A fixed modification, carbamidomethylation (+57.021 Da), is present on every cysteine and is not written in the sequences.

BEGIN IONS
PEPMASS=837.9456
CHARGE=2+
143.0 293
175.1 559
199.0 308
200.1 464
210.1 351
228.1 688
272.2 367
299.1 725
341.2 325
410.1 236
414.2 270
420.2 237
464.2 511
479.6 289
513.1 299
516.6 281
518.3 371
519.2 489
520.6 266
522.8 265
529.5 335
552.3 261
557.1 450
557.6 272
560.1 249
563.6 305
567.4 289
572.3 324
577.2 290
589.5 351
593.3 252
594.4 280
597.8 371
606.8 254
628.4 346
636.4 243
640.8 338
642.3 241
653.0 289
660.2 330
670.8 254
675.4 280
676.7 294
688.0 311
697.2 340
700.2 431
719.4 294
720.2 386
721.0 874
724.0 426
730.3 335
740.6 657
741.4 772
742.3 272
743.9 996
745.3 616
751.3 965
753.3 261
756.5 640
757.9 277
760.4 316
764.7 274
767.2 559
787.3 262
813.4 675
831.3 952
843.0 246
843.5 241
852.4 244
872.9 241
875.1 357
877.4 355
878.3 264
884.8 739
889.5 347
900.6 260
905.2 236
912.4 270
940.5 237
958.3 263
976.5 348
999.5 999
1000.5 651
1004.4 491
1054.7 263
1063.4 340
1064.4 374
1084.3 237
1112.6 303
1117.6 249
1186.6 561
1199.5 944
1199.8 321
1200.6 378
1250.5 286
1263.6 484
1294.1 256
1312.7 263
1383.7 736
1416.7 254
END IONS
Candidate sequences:
1. QVALSISVM(ox)ANQLER [99%]
Monoisotopic mass: 1673.8771 Da
Precursor mass error: -0.2 ppm
Explained intensity: 13%
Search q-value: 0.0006
Protein match: von Willebrand factor, type A (Tery_1244, Q116I2)
Position in protein: 24-38
Residues whose order the peaks leave open: Q1-V2, S5-I6, A10-E14
Interpreted peaks: {"299.1": "b3", "228.1": "b2", "175.1": "y1", "1263.6": "y11", "200.1": "a2", "877.4": "y7", "210.1": "b2-H2O", "976.5": "y8", "1063.4": "y9", "730.3": "y6", "594.4": "b6-H2O", "642.3": "y5-NH3"}

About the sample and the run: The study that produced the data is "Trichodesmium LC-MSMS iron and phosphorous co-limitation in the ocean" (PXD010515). The biological source of the sample is Trichodesmium erythraeum IMS101. The sample: strain: IMS101. Digestion enzyme: trypsin. For these measurements the instrument was Orbitrap Fusion. Expect fragment mass errors of up to 0.5 m/z.